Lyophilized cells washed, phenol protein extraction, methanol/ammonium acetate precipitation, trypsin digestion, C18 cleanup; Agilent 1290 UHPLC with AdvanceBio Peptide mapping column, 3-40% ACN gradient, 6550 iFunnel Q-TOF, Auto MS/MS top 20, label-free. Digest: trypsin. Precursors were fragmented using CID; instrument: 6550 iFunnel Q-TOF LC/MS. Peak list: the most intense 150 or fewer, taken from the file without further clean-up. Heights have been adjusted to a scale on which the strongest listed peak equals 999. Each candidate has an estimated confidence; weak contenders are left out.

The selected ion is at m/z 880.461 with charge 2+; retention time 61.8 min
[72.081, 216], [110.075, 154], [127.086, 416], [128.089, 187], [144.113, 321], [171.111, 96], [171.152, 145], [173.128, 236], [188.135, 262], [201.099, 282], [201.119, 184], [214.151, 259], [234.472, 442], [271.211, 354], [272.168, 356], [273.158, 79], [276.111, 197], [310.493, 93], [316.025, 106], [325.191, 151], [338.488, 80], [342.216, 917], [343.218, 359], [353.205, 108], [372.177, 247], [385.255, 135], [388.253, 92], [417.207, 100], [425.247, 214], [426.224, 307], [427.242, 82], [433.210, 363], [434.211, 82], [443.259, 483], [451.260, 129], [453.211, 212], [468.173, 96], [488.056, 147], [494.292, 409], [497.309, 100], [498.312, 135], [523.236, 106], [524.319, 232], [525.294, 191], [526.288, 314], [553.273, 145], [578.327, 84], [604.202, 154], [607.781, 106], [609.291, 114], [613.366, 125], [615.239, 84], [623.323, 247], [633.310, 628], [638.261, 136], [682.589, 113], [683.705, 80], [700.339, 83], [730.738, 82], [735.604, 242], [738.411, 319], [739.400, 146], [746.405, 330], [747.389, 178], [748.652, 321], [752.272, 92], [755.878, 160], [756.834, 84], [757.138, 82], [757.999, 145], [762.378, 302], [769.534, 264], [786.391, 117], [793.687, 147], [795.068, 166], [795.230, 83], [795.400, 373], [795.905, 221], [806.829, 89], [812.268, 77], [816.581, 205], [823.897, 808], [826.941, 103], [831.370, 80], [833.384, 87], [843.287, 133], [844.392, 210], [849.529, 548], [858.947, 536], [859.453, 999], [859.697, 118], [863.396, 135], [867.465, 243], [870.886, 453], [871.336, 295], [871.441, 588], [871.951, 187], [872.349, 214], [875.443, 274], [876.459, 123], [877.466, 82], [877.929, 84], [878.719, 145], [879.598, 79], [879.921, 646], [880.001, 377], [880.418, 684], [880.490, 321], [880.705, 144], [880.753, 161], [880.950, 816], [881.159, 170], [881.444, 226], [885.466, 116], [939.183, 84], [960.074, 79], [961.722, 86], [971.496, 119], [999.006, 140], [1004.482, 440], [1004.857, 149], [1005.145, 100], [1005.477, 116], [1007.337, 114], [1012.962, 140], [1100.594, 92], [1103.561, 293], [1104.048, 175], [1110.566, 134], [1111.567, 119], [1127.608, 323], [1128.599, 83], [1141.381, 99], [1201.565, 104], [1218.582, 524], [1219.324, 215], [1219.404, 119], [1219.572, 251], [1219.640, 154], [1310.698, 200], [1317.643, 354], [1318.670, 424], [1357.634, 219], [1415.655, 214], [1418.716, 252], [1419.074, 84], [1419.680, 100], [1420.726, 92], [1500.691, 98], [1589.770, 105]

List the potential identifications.
VAK(carb)TVDVEELTVEER, 0.90

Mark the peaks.
342.216 -> b3 | 633.310 -> y5 | 871.441 -> prec-H2O^2 | 1218.582 -> y10 | 443.259 -> b4 | 1004.482 -> y8 | 795.400 -> y13^2 | 433.210 -> y3 | 343.218 -> b3+i | 1317.643 -> y11 | 746.405 -> y6 | 1127.608 -> b10 | 738.411 -> b7-H2O | 1103.561 -> y9 | 875.443 -> y7 | 1418.716 -> y12 | 372.177 -> int. EEL | 867.465 -> b8-H2O | 524.319 -> b5-H2O | 795.905 -> y13^2+i | 72.081 -> immonium V | 425.247 -> b4-H2O | 1310.698 -> b12-NH3 | 525.294 -> b5-NH3 | 325.191 -> b3-NH3 | 739.400 -> b7-NH3 | 1110.566 -> b10-NH3 | 1111.567 -> b10-NH3+i | 786.391 -> y13-H2O^2 | 1005.477 -> y8+i | 885.466 -> b8 | 1589.770 -> y13 | 1201.565 -> y10-NH3 | 171.111 -> b2 | 434.211 -> y3+i